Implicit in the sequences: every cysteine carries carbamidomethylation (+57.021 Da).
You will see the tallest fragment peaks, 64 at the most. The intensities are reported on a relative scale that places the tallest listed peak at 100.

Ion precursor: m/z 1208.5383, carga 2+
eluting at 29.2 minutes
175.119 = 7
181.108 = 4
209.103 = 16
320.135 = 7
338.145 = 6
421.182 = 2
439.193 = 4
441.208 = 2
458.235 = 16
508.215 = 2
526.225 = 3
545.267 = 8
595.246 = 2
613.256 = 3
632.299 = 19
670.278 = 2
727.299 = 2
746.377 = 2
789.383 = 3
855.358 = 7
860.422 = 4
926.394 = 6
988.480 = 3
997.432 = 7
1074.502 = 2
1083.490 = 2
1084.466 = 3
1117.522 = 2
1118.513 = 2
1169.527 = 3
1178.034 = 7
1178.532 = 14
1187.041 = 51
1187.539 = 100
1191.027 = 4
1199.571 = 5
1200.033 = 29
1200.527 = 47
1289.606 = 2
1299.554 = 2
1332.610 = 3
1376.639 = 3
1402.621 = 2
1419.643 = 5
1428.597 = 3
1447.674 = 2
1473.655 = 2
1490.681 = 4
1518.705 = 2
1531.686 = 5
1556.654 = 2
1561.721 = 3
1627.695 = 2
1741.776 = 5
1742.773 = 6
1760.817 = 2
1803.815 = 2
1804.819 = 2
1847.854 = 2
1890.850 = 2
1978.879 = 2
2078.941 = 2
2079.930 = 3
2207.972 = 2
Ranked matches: {"HAETSSGGQAASSQEQAR[Deamidated]SSPGER": "very likely"}
Mods: citrullination on R18
Chemical formula: C93H150N34O42
Calculated monoisotopic mass: 2415.0647 Da
Mass error: -1.1 ppm
Share of listed intensity explained: 54%
Organism: Homo sapiens
Stretches of unproven order: H1-A2, S13-Q14, P21-E23
Assigned peaks: 175.119 y1; 181.108 a2; 209.103 b2; 320.135 b3-H2O; 338.145 b3; 421.182 b4-H2O; 439.193 b4; 441.208 y4-NH3; 458.235 y4; 508.215 b5-H2O; 526.225 b5; 545.267 y5; 595.246 b6-H2O; 613.256 b6; 632.299 y6; 670.278 b7; 727.299 b8; 789.383 y7; 855.358 b9; 860.422 y8; 926.394 b10; 988.480 y9; 997.432 b11; 1084.466 b12; 1117.522 y10; 1200.033 precursor-NH3 2+; 1200.527 precursor-NH3 2+ isotope; 1299.554 b14; 1332.610 y12; 1402.621 y13-NH3; 1419.643 y13; 1428.597 b15; 1473.655 y14-NH3; 1490.681 y14; 1556.654 b16; 1561.721 y15; 1627.695 b17; 1803.815 y18; 1804.819 y18 isotope; 1890.850 y19; 2078.941 y21; 2079.930 y21 isotope; 2207.972 y22

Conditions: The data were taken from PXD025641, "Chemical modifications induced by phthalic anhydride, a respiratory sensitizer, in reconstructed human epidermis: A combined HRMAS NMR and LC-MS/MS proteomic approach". Derived from Homo sapiens. The proteins had been digested by trypsin. Acquisition instrument: Q Exactive HF.